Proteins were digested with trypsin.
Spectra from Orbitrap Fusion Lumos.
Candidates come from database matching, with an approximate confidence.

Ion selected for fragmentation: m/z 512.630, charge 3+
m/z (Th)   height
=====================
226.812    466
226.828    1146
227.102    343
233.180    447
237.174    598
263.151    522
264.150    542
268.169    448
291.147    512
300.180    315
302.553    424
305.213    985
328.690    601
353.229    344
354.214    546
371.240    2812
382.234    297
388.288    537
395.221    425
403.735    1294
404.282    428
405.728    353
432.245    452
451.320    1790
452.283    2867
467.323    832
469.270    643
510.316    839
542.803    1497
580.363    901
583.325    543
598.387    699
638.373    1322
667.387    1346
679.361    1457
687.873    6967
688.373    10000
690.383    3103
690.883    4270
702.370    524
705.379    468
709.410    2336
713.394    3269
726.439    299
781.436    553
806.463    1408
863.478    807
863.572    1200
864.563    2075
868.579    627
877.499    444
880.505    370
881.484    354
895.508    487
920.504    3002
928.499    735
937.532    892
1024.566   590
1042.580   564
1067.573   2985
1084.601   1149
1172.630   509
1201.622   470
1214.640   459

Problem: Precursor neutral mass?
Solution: 1534.868 Da, obtained as 3 × (m/z − 1.00728).

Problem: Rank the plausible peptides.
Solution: (+304.21)-FFGGPAQRPVR - high, 99%

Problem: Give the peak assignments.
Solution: {"y3+ +PVR": 371.240, "y6+ +AQR": 726.439, "y8+ +GP": 880.505, "y9+ +G": 937.532, "y9++": 469.270, "y10+ +F": 1084.601, "y10++": 542.803, "b1+ +(+304.21)-F": 452.283, "b4+ +FGG": 713.394, "b6+ +PA": 881.484, "b8++ +QR": 583.325, "y3-H2O+": 353.229, "y3-NH3+": 354.214, "y4-NH3+": 510.316, "y6-NH3+": 709.410, "y7-NH3+": 806.463, "y7-NH3++": 403.735, "y8-NH3++": 432.245, "y9-NH3+": 920.504, "y10-NH3+": 1067.573, "b6-H2O+": 863.478, "intact tag": 305.213}

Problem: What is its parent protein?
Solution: Metallopeptidase (Bd3547, Q6MHJ4), residues 330 to 340.

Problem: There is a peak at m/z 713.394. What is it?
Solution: You are looking at b4+ at m/z 713.394, which corresponds to the first 4 residues (FFGG), charge 1+.

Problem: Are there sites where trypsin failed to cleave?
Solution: No, none.

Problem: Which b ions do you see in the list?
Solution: b1, b4, b6 and b8.